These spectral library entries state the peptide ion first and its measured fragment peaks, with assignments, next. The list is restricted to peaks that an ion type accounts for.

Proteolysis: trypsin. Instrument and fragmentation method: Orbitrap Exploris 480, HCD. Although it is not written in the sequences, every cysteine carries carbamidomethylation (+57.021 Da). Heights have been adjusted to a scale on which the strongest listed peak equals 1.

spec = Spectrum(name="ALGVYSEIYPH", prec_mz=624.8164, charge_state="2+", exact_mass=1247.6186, m_z=[110.070, 136.074, 156.075, 157.132, 185.127, 235.117, 242.148, 253.128, 416.190, 745.345, 908.405, 1064.499], y=[0.40, 1.00, 0.33, 0.72, 0.43, 0.26, 0.52, 0.79, 0.15, 0.12, 0.16, 0.13], ion=["imm H", "imm Y", "y1", "a2", "b2", "y2-H2O", "b3", "y2", "y3", "y6", "y7", "y9"])
Estimated probability: 99%

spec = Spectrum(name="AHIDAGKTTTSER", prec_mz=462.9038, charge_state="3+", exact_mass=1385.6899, m_z=[110.071, 175.121, 181.110, 209.103, 322.188, 391.188, 437.216, 439.226, 475.748, 492.241, 533.258, 565.271, 589.805, 593.288, 676.326, 694.337], y=[0.49, 0.29, 0.25, 1.00, 0.17, 0.15, 0.13, 0.11, 0.10, 0.34, 0.12, 0.11, 0.13, 0.46, 0.11, 0.59], ion=["imm H", "y1", "a2", "b2", "b3", "y3", "b4", "b9-H2O^2", "y9^2", "y4", "y10^2", "b6", "y11^2", "y5", "y6-H2O", "y6"])
Estimated probability: 99%

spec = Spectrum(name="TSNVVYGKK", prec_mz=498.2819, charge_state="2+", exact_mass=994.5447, m_z=[129.102, 130.086, 136.076, 147.113, 161.092, 189.087, 275.208, 285.120, 301.150, 303.130, 332.229, 349.187, 374.203, 402.192, 495.291, 594.359, 693.430, 807.478, 894.498], y=[1.00, 0.13, 0.23, 0.35, 0.29, 0.16, 0.07, 0.04, 0.05, 0.09, 0.09, 0.06, 0.05, 0.04, 0.23, 0.27, 0.13, 0.14, 0.10], ion=["y1-H2O", "y1-NH3", "imm Y", "y1", "a2", "b2", "y2", "b3-H2O", "int. SNV", "b3", "y3", "int. YGK", "a4", "b4", "y4", "y5", "y6", "y7", "y8"])
Estimated probability: 99%